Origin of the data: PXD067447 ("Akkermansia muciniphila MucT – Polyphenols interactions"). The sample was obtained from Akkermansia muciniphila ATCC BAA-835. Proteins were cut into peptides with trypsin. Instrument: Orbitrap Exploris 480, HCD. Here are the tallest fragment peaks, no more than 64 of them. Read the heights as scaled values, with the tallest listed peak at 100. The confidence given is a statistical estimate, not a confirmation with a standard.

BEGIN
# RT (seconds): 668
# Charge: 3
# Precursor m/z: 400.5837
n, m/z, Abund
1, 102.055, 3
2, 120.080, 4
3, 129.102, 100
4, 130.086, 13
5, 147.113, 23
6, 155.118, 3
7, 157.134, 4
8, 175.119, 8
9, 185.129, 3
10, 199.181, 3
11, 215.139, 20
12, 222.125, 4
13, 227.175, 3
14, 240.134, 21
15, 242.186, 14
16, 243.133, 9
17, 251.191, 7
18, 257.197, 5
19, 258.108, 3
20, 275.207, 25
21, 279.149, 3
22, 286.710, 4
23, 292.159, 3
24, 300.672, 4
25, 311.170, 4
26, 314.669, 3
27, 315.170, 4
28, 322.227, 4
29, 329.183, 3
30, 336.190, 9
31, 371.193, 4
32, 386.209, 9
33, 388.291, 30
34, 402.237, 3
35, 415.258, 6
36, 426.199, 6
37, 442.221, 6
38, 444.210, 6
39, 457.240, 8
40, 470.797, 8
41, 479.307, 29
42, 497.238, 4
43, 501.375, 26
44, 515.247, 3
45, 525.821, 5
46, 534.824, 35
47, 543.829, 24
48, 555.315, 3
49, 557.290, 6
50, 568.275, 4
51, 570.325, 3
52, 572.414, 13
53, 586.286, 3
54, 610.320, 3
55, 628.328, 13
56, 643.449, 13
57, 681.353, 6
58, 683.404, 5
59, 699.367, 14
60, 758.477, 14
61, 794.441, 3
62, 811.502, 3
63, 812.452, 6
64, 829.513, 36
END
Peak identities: 147.11 y1; 275.21 y2; 388.29 y3; 501.38 y4; 251.19 y4(2+); 572.41 y5; 286.71 y5(2+); 643.45 y6; 322.23 y6(2+); 758.48 y7; 829.51 y8; 415.26 y8(2+); 479.31 y9(2+); 543.83 y10(2+); 243.13 b2; 557.29 b5; 279.15 b5(2+); 628.33 b6; 314.67 b6(2+); 699.37 b7; 812.45 b8; 129.10 y1-18; 130.09 y1-17; 257.20 y2-18; 811.50 y8-18; 470.80 y9-17(2+); 534.82 y10-18(2+); 610.32 b6-18; 681.35 b7-18; 794.44 b8-18; 215.14 a2; 157.13 int. AL-28; 185.13 int. AL; 199.18 int. LL-28; 227.18 int. LL; 242.19 int. LK; 258.11 int. ADA; 311.17 int. EKA-18; 329.18 int. EKA; 371.19 int. DAAL; 444.21 int. EKAD; 102.06 imm(E)
Peptide matches: {"IEKADAALLKK": "99%"}
PTMs: none | Theoretical neutral mass: 1198.7285 Da | Error: +0.6 ppm | Matched intensity: 82% | Protein match: Hyalurononglucosaminidase (Amuc_0052, B2ULA9) | Location: 460-470 | Organism: Akkermansia muciniphila | Measured neutral mass: 1198.729 Da